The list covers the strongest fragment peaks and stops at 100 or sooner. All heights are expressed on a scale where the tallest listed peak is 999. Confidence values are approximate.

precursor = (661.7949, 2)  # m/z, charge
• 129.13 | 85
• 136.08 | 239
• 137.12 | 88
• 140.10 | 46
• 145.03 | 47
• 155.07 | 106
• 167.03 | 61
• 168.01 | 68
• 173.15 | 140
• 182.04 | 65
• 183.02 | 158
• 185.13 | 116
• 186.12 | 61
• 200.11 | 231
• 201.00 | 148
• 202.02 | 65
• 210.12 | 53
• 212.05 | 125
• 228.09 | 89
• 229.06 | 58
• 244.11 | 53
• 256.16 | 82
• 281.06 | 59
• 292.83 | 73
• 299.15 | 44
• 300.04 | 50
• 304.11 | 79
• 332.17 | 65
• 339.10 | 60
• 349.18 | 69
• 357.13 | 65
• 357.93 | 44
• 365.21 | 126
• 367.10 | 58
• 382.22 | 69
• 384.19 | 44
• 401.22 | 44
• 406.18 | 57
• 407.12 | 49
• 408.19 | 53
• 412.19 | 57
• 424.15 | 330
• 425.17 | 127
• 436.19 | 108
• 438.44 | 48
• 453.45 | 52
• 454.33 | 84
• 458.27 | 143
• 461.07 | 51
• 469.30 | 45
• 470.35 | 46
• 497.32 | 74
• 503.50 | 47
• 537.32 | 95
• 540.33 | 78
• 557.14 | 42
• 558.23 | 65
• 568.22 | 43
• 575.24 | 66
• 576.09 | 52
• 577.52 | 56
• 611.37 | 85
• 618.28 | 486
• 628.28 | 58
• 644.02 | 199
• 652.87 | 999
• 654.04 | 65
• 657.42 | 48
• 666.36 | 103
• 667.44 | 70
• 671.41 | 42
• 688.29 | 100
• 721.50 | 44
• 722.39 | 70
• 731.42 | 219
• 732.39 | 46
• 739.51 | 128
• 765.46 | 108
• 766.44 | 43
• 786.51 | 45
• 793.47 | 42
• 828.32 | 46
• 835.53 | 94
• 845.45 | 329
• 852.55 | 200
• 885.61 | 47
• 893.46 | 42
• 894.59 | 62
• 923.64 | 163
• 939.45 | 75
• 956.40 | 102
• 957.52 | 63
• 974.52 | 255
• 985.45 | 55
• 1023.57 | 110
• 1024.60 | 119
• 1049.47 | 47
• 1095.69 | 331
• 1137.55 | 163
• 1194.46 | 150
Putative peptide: QGYENLC(+57.02)C(+57.02)LR(+10.01) (confidence 99%)
Modified residues: carbamidomethylation on C7, carbamidomethylation on C8 and a heavy SILAC label on R10
Chemical formula: C47[13C]6H85N13[15N]4O18S2
Calculated monoisotopic mass: 1321.5783 Da
Mass error: -2.3 ppm
Intensity explained: 35%
Bond coverage: 8 of 9
Precursor neutral mass: 1321.575 Da
Assigned peaks: immonium Y = 136.08; y1+ = 185.13; b2+ = 186.12; b3-NH3+ = 332.17; b3+ = 349.18; y3+ = 458.27; b5-NH3+ = 575.24; y4+ = 618.28; precursor-H2O++ = 652.87; b6-NH3+ = 688.29; y5+ = 731.42; y5+ 13C = 732.39; y6+ = 845.45; y7-H2O+ = 956.40; y7+ = 974.52; y8+ = 1137.55; y9+ = 1194.46

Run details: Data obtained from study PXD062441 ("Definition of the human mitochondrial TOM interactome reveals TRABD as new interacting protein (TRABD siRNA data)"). Organism: Homo sapiens. Sample conditions: strain: HEK293 Flp-In T-REx; material: whole cell lysate; medium: SILAC DMEM high glucose with 10% dialyzed FBS; time: 72 h after siRNA transfection; silac mix: TRABD siRNA versus non-targeting siRNA. Proteins were proteolysed with trypsin. Instrument = Orbitrap Ascend; fragmentation = HCD. Expect fragment mass errors of up to 0.5 m/z.